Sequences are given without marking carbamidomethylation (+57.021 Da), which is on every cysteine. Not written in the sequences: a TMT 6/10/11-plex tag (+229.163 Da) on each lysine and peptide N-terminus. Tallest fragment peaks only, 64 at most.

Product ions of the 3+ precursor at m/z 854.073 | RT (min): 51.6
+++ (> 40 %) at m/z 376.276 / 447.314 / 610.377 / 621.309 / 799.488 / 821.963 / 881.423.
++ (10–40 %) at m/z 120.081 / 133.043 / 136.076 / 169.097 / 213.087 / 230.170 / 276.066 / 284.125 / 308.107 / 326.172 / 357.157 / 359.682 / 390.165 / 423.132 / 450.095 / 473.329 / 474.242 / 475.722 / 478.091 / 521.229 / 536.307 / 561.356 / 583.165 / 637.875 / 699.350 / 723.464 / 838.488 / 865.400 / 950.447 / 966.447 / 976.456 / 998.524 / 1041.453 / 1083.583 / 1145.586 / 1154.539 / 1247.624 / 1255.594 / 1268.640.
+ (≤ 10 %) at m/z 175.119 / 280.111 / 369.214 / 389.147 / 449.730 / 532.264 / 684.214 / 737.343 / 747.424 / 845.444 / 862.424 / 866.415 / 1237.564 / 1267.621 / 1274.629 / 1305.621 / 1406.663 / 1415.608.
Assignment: DEFPYCLTCFCDLYAK
Certainty: 0.99
Alternative assignments: nothing close
Modifications: only the fixed ones
Formula: C110[13C]8H172N22[15N]2O33S3
Theoretical neutral mass: 2559.1890 Da
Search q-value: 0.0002
Measured neutral mass: 2559.197 Da
Peak labels:
y2+ 447.314
y1+ 376.276
y3+ 610.377
b3+ 621.309
b5+ 881.423
immonium F 120.081
b6+ 1041.453
tag ion 230.170
immonium C(cam) 133.043
immonium Y 136.076
y5+ 838.488
y6+ 998.524
y4+ 723.464
b7+ 1154.539
b8+ 1255.594
y7+ 1145.586
b2+ 474.242
int FCD 423.132
int CFCD 583.165
int CF 308.107
int CD 276.066
b8-H2O+ 1237.564
y8+ 1305.621
int CDL 389.147
int CF-CO 280.111
y9+ 1406.663
b9+ 1415.608

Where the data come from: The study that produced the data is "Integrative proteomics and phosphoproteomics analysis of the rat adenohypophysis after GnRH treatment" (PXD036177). Sample from Rattus norvegicus. Conditions of this sample: material: adenohypophysis; multiplexed conditions: negative control and GnRH (gonadorelin) treated. The proteins were cleaved with trypsin. Spectra were acquired by HCD fragmentation; the instrument was Q Exactive HF.